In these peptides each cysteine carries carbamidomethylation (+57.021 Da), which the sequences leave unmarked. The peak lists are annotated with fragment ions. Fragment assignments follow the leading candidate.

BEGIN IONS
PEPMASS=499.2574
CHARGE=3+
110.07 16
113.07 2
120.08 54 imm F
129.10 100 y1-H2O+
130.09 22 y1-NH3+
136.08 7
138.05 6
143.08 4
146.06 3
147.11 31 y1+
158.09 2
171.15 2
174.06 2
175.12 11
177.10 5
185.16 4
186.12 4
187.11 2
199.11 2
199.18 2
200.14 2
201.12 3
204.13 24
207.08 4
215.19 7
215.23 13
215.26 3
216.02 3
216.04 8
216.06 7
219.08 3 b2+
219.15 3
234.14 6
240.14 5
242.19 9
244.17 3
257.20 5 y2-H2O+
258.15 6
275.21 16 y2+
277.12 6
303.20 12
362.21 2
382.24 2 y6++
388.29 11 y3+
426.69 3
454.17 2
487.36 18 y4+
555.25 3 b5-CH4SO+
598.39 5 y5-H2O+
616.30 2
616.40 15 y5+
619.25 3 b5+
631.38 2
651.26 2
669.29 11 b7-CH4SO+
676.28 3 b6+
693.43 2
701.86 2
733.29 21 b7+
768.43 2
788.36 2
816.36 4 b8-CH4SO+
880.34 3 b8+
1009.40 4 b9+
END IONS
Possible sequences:
  AM(ox)REDGGFEVIKK: firm, 99%
Modifications: oxidation on M2; Chemical formula: C64H106N18O21S; Share of listed intensity explained: 61%; Source protein: Glutamine synthetase (LOC100842712, I1J2T4); Protein positions: 314-326; Protein's organism: Brachypodium distachyon

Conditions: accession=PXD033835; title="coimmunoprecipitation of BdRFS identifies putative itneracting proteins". The sample was taken from Brachypodium distachyon. Recorded for this sample: material: leaf; health: healthy; extract: co-immunoprecipitation eluate, in-gel trypsin digest. enzyme=trypsin. MS used: Q Exactive HF. Fragment peaks have been charge-reduced to 1+ wherever their charge could be determined.